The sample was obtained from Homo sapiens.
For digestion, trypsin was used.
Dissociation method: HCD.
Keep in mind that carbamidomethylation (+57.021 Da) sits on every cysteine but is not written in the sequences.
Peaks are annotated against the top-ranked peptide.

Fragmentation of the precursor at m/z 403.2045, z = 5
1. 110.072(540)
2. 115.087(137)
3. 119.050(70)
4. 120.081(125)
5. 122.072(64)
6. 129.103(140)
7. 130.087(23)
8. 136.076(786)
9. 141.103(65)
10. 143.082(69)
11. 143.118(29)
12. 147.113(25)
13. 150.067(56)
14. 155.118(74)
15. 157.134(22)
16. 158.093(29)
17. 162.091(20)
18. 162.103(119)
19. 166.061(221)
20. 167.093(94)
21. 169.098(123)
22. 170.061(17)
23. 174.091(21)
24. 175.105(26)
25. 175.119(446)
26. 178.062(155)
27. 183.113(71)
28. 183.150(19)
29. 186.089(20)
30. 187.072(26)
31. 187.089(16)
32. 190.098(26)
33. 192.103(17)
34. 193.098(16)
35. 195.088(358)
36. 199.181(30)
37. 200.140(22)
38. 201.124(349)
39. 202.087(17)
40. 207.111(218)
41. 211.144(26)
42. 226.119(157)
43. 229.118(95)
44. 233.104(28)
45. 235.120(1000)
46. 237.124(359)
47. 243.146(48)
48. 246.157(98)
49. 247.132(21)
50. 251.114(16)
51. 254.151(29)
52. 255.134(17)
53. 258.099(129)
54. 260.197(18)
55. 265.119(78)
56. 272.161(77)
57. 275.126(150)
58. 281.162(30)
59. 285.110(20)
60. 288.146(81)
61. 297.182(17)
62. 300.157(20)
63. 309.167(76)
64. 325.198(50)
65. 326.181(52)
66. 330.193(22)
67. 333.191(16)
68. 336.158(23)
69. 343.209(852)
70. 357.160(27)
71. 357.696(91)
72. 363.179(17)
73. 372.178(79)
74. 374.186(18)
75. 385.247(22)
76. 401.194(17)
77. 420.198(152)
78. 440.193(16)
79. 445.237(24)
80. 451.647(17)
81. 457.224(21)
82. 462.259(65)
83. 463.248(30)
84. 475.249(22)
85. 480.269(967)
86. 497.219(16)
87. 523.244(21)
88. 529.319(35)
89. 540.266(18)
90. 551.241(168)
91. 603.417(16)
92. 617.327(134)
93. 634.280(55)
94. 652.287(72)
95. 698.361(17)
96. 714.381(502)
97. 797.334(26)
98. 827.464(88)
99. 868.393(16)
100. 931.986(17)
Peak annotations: 110.072: Imm-H | 115.087: internal-AA-CO | 136.076: Imm-Y | 141.103: internal-PA-CO | 143.082: internal-AA | 158.093: y1-NH3 | 167.093: a2 | 169.098: internal-PA | 175.119: y1 | 183.150: internal-LP-CO | 187.072: internal-AN[Deamidated] | 195.088: b2 | 201.124: internal-N[Deamidated]I-CO | 211.144: internal-LP | 226.119: internal-PAG | 229.118: internal-N[Deamidated]I | 235.120: internal-HP | 237.124: internal-TY-CO | 246.157: y2 | 247.132: internal-HH-CO | 265.119: internal-TY | 275.126: internal-HH | 300.157: internal-AN[Deamidated]I | 309.167: y5²⁺ | 325.198: y3-H2O | 326.181: y3-NH3 | 336.158: internal-TYA | 343.209: y3 | 357.160: internal-PAGM | 357.696: y6²⁺ | 363.179: b4 | 372.178: internal-PHH | 420.198: b5 | 462.259: y4-H2O | 480.269: y4 | 523.244: a6 | 540.266: internal-PHHPA | 551.241: b6 | 617.327: y5 | 634.280: b7-H2O | 652.287: b7 | 714.381: y6 | 827.464: y7
Likeliest peptide: GHPAGMTYAAN[Deamidated]ILPHHPAR (0.98)
Modified residues: deamidation on N11 | Elemental formula: C89H134N28O24S | Calculated mass: 2010.9846 Da | Protein: Acid-sensing ion channel 1 (ASIC1, P78348) | Position in protein: 502-520 | Precursor neutral mass: 2010.986 Da | Stretches of unproven order: G1-H2, P3-A4, Y8-I12